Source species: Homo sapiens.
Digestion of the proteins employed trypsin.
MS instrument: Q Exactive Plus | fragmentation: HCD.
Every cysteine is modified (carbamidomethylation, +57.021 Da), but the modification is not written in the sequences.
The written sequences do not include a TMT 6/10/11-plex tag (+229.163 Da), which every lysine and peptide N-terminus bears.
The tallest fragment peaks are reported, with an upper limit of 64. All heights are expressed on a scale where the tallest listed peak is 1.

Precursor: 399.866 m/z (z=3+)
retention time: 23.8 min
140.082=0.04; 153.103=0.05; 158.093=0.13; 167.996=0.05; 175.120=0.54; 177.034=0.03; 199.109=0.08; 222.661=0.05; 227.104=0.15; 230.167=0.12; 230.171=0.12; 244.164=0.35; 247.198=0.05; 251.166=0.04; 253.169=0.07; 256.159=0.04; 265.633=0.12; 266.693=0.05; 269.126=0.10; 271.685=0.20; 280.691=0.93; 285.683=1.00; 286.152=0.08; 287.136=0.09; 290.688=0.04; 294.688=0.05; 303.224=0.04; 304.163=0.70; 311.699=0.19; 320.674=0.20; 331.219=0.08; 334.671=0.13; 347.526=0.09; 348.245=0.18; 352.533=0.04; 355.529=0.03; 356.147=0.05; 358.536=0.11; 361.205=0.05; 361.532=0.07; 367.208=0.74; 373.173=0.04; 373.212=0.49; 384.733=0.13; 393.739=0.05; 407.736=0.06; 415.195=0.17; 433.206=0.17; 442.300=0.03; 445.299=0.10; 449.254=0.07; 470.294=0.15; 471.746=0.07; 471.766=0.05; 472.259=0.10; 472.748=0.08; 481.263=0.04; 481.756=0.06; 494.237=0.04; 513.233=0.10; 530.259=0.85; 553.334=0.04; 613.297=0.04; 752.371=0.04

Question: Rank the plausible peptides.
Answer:
1. TRT(ph)PEER - very strong, 99%

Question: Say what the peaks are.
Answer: 158.093 y1-NH3, 175.120 y1, 199.109 internal-PE-CO, 227.104 internal-PE, 230.171 intact tag, 244.164 b2++, 265.633 y4++, 285.683 b3-H3PO4++, 286.152 y2-H2O, 287.136 y2-NH3, 303.224 a1, 304.163 y2, 331.219 b1, 334.671 b3++, 356.147 internal-PEE, 367.208 prec-H3PO4+++, 415.195 y3-H2O, 433.206 y3, 470.294 b2-NH3, 513.233 y4-NH3, 530.259 y4, 613.297 y5-H3PO4

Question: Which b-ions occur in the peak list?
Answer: b1, b2 and b3.

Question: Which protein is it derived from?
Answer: Amyloid-beta A4 precursor protein-binding family A member 2 (APBA2, Q99767), residues 304 to 310.